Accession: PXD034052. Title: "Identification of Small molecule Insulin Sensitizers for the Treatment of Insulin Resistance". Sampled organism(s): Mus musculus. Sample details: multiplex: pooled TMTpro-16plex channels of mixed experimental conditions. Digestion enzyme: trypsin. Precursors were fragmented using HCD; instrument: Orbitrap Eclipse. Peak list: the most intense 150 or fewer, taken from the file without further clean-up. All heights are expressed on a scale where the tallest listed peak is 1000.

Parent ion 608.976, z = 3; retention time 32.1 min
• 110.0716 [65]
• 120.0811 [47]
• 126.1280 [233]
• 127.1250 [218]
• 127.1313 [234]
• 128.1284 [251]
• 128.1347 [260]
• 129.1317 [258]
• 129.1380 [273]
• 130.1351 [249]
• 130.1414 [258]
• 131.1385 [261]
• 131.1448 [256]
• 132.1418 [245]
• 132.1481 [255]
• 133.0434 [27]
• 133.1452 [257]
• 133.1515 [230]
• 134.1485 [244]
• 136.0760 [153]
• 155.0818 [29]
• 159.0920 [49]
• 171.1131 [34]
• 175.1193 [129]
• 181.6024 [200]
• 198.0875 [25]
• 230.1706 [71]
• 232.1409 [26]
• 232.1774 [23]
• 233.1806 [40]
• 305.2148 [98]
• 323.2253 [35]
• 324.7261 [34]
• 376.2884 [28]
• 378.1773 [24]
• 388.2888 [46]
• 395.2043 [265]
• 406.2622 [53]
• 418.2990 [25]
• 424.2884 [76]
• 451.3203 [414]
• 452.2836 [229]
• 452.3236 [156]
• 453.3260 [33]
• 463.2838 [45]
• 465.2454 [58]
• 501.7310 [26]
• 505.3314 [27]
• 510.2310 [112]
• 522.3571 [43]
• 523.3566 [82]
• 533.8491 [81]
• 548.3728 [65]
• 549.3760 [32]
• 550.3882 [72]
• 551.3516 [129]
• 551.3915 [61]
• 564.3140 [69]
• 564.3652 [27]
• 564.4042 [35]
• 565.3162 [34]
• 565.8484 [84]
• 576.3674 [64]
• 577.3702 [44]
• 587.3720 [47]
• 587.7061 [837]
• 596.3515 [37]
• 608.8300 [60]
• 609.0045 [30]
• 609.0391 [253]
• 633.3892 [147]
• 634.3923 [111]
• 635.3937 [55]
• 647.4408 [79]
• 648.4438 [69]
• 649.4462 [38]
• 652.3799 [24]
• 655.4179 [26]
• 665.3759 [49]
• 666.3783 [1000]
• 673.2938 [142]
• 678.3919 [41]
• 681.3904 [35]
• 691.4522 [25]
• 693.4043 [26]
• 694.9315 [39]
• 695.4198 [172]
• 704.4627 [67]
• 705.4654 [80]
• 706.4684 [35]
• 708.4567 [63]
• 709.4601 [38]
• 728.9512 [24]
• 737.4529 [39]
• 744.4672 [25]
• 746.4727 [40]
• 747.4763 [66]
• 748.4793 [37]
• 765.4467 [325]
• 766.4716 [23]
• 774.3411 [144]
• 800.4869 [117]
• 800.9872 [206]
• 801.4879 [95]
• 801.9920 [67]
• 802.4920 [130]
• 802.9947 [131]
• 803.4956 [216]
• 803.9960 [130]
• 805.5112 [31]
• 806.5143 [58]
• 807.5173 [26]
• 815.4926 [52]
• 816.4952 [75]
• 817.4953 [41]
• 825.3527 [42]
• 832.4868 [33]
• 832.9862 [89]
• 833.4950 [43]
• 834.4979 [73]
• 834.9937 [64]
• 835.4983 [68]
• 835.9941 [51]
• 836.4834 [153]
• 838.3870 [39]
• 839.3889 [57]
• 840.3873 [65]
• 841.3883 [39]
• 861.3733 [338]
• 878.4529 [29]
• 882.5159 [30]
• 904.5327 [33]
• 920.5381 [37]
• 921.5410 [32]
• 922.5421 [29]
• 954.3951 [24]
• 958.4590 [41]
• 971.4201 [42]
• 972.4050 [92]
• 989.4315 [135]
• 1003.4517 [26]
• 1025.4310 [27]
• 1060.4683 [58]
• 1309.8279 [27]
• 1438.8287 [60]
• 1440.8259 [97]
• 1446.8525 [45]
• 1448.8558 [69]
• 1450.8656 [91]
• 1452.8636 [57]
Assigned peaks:
ion	m/z
y1 +R	175.1193
y2 +G	232.1409
y3 +Y	395.2043
y4 +D	510.2310
y5 +Y	673.2938
y6 +T	774.3411
y7 +S	861.3733
y8 +Q	989.4315
y9 +A	1060.4683
b1 +(tmtpro)-F	452.2836
b2 +V	551.3516
b3 +D	666.3783
b4 +V	765.4467
b5 +A	836.4834
y3-NH3	378.1773
y8-H2O	971.4201
y8-NH3	972.4050
a1	424.2884
a2	523.3566
a4	737.4529
imm(F)	120.0811
imm(Y)	136.0760
tag ion	305.2148
reporter	126.1280
reporter	127.1250
reporter	127.1313
reporter	128.1284
reporter	128.1347
reporter	129.1317
reporter	129.1380
reporter	130.1351
reporter	130.1414
reporter	131.1385
reporter	131.1448
reporter	132.1418
reporter	132.1481
reporter	133.1452
reporter	133.1515
reporter	134.1485
Candidate sequences:
- (tmtpro)-FVDVAQSTYDYGR (confidence 99%)
Modified residues: a TMTpro tag on the N-terminus; Chemical formula: C76[13C]7H122N18[15N]2O26; Matched intensity: 50%; Precursor neutral mass: 1823.906 Da; Residues the ladder does not order: none